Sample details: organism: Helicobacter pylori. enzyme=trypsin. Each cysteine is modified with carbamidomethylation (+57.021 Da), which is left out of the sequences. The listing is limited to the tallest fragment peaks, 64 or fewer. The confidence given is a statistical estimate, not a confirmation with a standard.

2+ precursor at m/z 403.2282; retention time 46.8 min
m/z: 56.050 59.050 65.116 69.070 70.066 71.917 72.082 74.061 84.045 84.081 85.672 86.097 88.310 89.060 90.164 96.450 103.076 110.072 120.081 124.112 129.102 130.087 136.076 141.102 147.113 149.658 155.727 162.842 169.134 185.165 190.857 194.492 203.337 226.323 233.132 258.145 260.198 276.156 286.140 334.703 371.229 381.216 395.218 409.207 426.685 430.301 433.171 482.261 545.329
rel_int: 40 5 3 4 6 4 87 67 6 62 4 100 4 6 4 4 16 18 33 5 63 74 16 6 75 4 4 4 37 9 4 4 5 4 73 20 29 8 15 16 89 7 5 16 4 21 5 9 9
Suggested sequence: M(+15.99)IDGLIK
P(correct): 0.98
Competing matches: none
Formula: C35H64N8O11S
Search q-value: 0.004
Residues the ladder does not order: M1-I2
Ions assigned:
mz,ion
84.081,imm(K-17)
86.097,imm(L/I)
129.102,y1-18
130.087,y1-17
147.113,y1
233.132,a2
260.198,y2
286.140,internal-IDG
371.229,precursor-64(2+)
430.301,y4
433.171,b4
482.261,b5-64
545.329,y5